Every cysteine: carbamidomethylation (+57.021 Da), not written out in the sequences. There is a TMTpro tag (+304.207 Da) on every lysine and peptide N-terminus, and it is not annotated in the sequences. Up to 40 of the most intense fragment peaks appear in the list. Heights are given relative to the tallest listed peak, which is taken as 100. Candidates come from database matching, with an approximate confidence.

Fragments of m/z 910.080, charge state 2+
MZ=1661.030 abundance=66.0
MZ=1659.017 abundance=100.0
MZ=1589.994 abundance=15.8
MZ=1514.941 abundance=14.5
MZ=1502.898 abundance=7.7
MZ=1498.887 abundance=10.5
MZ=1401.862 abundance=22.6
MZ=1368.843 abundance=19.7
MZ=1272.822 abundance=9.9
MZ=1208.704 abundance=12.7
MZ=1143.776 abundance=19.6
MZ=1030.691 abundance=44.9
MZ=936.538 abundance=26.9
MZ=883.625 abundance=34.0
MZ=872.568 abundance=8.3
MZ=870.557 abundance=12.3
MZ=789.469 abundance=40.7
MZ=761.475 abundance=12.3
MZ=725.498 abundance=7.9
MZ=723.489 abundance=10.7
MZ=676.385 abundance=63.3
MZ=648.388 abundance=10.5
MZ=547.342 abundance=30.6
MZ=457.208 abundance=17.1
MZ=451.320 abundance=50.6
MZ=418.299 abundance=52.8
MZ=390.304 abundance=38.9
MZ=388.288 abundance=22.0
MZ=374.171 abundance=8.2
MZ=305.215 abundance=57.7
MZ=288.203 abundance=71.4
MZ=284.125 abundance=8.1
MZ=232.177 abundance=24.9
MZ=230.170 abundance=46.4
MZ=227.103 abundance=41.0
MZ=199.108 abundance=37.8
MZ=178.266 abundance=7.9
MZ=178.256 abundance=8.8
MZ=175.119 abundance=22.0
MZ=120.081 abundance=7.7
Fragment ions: 451.320 y1 +K, 883.625 y2 +K, 1030.691 y3 +F, 1143.776 y4 +I, 1272.822 y5 +E, 1401.862 y6 +E, 418.299 b1 +I, 547.342 b2 +E, 676.385 b3 +E, 789.469 b4 +I, 936.538 b5 +F, 1368.843 b6 +K, 390.304 a1, 648.388 a3, 761.475 a4, 120.081 F immonium, 305.215 tag ion
Ranking:
1) IEEIFKK (99%)
Modified residues: only the fixed ones
Elemental formula: C67[13C]21H146N12[15N]6O21
Theoretical neutral mass: 1818.1437 Da
From protein: Creatine kinase M-type (Ckm, P07310)
Species: Mus musculus
Precursor neutral mass: 1818.145 Da

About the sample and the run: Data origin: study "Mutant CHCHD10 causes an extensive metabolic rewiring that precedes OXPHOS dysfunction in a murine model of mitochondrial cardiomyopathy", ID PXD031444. organism=Mus musculus. Recorded for this sample: material: heart. For digestion, trypsin was used. The spectra come from Orbitrap Fusion Lumos, and fragmentation was by HCD.